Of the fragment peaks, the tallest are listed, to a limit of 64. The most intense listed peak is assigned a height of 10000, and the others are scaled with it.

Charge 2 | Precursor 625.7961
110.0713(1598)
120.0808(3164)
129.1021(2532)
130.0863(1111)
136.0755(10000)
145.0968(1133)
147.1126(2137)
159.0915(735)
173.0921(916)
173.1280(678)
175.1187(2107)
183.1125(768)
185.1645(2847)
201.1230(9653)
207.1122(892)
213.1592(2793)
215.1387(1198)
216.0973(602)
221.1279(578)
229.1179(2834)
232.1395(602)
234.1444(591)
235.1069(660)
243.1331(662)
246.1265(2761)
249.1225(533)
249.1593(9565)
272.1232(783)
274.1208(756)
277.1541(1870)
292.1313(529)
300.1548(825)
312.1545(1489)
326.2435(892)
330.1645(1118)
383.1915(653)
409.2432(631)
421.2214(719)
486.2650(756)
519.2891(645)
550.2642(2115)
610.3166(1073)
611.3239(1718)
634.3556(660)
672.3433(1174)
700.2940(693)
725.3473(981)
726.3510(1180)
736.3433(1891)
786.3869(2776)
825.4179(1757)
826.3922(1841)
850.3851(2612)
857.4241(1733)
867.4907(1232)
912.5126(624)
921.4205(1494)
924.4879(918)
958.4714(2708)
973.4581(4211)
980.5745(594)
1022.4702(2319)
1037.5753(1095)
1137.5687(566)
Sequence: DITANWEM[Oxidation]VR, very high, 99%
Modified residues: oxidation on M8; Calculated mass: 1249.5761 Da; Mass error: +1.2 ppm; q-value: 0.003; Precursor neutral mass: 1249.578 Da; Order taken from the database: D1-I2, M8-V9
Assigned peaks: 175.1187: y1 | 421.2214: y3 | 550.2642: y4 | 736.3433: y5 | 850.3851: y6 | 921.4205: y7 | 1022.4702: y8 | 229.1179: b2 | 330.1645: b3 | 486.2650: y4-CH4SO | 672.3433: y5-CH4SO | 786.3869: y6-CH4SO | 857.4241: y7-CH4SO | 958.4714: y8-CH4SO | 312.1545: b3-H2O | 383.1915: b4-H2O | 201.1230: a2 | 159.0915: imm. W

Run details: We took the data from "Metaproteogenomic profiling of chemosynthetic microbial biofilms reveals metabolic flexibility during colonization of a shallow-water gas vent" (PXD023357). Sample conditions: organism: microbial mat metagenome (Epsilon- and Gammaproteobacteria); material: filamentous microbial biofilm; setting: shallow-water marine gas vent, about 3 m depth; extract: total protein, Laemmli buffer and urea, in-gel trypsin digest; method: label-free nanoLC-MS/MS, C18, Q Exactive HF, data-dependent acquisition. Digestion protease: trypsin.